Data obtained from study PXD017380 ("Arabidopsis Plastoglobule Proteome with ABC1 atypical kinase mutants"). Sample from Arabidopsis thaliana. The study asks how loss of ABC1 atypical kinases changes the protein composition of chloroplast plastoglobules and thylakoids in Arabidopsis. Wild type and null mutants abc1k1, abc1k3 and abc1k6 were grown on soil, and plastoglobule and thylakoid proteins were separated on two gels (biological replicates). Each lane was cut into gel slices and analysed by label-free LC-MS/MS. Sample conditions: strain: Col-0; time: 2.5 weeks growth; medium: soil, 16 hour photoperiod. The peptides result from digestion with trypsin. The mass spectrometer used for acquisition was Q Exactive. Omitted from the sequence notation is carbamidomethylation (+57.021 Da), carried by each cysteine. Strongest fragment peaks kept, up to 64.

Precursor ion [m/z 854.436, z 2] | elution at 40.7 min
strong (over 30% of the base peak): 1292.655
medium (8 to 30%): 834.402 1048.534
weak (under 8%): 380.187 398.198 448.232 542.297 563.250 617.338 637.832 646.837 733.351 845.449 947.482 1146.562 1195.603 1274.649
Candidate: ASASVPFTITGLDWDK, probability 90%
Modified residues: none | Matched intensity: 90% | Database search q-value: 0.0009 | Neutral mass: 1706.857 Da | Residues whose order the peaks leave open: A1-V5, G11-L12, D13-K16
Fragment matches:
b5-H2O 398.198
y4 563.250
y11-H2O++ 637.832
y11++ 646.837
y6 733.351
y7 834.402
y8 947.482
y9 1048.534
y10 1195.603
y11-H2O 1274.649
y11 1292.655